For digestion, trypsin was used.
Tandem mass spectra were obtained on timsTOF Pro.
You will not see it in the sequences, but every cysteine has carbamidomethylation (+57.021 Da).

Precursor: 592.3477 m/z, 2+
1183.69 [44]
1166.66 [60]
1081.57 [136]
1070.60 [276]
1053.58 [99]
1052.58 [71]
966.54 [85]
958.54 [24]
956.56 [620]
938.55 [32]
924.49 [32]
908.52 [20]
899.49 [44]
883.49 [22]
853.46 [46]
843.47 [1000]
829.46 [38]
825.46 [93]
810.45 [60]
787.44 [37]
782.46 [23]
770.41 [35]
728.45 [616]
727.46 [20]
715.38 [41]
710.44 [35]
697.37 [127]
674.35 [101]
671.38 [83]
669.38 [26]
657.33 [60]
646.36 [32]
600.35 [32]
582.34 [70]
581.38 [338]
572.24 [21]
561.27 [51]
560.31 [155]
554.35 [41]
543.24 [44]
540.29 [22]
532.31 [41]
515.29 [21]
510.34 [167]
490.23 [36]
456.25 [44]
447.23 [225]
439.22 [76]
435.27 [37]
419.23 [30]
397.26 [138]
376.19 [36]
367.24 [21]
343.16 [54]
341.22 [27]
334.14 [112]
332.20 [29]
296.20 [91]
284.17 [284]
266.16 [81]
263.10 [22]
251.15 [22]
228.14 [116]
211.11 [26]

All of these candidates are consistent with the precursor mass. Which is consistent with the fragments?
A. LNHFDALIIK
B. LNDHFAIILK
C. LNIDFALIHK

LNIDFALIHK, choice C.

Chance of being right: 99%
Peak annotations:
843.47 → y(7)
956.56 → y(8)
728.45 → y(6)
581.38 → y(5)
284.17 → y(2)
1070.60 → y(9)
447.23 → IDFA internal
510.34 → y(4)
397.26 → y(3)
228.14 → b(2)
334.14 → DFA internal
674.35 → b(6)
1053.58 → y(9)-NH3
825.46 → y(7)-H2O
266.16 → y(2)-H2O
439.22 → b(4)-NH3
657.33 → b(6)-NH3
343.16 → NID internal
1183.69 → precursor
456.25 → b(4)
435.27 → ALIH internal
787.44 → b(7)
490.23 → NIDF internal
376.19 → IDF internal
770.41 → b(7)-NH3
938.55 → y(8)-H2O
646.36 → a(6)
332.20 → FAL internal
341.22 → b(3)
211.11 → b(2)-NH3
251.15 → IH internal
883.49 → b(8)-NH3
263.10 → DF internal